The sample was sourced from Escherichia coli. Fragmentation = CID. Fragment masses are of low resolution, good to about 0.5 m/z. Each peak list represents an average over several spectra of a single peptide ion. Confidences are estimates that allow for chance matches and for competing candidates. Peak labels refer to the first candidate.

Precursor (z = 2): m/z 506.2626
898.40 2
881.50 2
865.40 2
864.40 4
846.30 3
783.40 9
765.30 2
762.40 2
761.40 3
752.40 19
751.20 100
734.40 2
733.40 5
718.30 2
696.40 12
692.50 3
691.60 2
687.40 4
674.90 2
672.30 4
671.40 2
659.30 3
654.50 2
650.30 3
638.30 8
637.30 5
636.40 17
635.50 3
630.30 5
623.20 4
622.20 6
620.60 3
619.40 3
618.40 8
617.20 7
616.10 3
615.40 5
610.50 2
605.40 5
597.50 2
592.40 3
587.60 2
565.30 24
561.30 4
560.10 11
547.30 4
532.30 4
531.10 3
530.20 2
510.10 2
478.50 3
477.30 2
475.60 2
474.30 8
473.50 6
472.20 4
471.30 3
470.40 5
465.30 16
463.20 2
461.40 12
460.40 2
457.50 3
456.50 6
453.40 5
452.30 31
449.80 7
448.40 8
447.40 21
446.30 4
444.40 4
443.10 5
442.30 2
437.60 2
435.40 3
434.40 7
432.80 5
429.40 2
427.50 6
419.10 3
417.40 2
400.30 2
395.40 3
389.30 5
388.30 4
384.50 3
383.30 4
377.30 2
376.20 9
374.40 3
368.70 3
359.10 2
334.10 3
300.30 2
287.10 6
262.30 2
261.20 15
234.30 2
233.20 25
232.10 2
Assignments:
452.30 → y4
565.30 → y5 +L
636.40 → y6 +A
751.20 → y7 +D
864.40 → y8 +I
261.20 → b2 +FI
376.20 → b3 +D
447.40 → b4 +A
560.10 → b5 +L
718.30 → b7 +GT
733.40 → y7-H2O
233.20 → a2
448.40 → b4+i
453.40 → y4+i
637.30 → y6+i
Suggested sequence: FIDALGTM[Oxidation]K
Confidence in the match: firm
Lower-ranked matches: none
PTMs: oxidation on M8
Theoretical neutral mass: 1010.5107 Da
Explained intensity: 45%
Cleavages seen: 6 of 8
Source protein: Ribose-5-phosphate isomerase A (rpiA, P0A7Z0)
Protein's organism: Escherichia coli
Residues whose order the peaks leave open: G6-T7, M8-K9